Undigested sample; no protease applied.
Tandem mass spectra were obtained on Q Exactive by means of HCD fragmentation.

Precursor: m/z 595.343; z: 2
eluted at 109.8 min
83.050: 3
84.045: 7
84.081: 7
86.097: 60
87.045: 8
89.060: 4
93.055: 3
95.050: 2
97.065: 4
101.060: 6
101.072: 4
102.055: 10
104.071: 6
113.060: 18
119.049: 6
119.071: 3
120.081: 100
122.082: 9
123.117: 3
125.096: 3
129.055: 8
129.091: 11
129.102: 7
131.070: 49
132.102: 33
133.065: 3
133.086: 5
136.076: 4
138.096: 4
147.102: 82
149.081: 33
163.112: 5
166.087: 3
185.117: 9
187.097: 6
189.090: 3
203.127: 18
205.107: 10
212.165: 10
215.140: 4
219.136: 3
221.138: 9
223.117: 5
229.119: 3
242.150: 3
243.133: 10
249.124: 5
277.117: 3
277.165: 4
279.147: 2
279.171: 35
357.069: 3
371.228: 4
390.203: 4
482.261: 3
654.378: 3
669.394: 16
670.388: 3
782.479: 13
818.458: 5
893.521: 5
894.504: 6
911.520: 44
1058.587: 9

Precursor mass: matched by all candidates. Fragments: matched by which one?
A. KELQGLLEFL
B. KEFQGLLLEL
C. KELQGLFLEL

A
Series b and y, matched ions: 7 for A, 2 for B and 4 for C.

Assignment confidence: 99%
Fragment assignments:
m/z 84.05: immonium E-H2O
m/z 84.08: immonium K-NH3
m/z 86.10: immonium L/I
m/z 101.07: immonium Q
m/z 102.06: immonium E
m/z 120.08: immonium F
m/z 132.10: y1
m/z 215.14: int(EL-CO)
m/z 242.15: int(LQ)
m/z 243.13: int(EL)
m/z 249.12: int(EF-CO)
m/z 277.12: int(EF)
m/z 279.17: y2
m/z 371.23: b3
m/z 390.20: y3-H2O
m/z 482.26: b4-NH3
m/z 669.39: b6
m/z 782.48: b7
m/z 911.52: b8
m/z 1058.59: b9